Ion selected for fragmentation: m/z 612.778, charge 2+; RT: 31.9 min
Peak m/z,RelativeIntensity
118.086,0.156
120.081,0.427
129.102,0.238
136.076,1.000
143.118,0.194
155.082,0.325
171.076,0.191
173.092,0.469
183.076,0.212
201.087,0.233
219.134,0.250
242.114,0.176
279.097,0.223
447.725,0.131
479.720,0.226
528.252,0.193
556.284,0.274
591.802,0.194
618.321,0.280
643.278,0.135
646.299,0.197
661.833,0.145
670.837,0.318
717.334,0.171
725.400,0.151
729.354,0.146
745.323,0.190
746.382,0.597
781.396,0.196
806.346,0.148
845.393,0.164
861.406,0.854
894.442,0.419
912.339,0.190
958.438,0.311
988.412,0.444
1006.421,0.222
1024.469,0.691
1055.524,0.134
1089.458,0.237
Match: EAYDQRQDTV [99%]
Mods: none
Elemental formula: C50H77N15O21
Calculated mass: 1223.5418 Da
Explained intensity: 56%
Bonds covered: 6 of 9
Source protein: Tubulin-folding cofactor B (TBCB, Q99426)
Residues: 112-121
Order not shown by the fragments: E1-A2, R6-D8
Assignments: y(1) (118.09), y(2) (219.13), y(5) (618.32), y(6) (746.38), y(7) (861.41), y(8) (1024.47), b(2) (201.09), b(8) (1006.42), y(6)-NH3 (729.35), b(2)-H2O (183.08), b(6)-H2O (745.32), b(8)-H2O (988.41), b(9)-H2O (1089.46), a(2) (173.09), internal YD (279.10), internal DQRQ (528.25), imm Y (136.08)

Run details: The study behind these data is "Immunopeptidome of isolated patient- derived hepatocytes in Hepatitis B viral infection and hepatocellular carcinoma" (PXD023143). In terms of species, the sample is from Homo sapiens. Sample details: extract: HLA-I bound peptides (immunoprecipitation). The spectra come from peptides that were not subjected to protease digestion. Instrument: Orbitrap Fusion Lumos (fragmentation by HCD).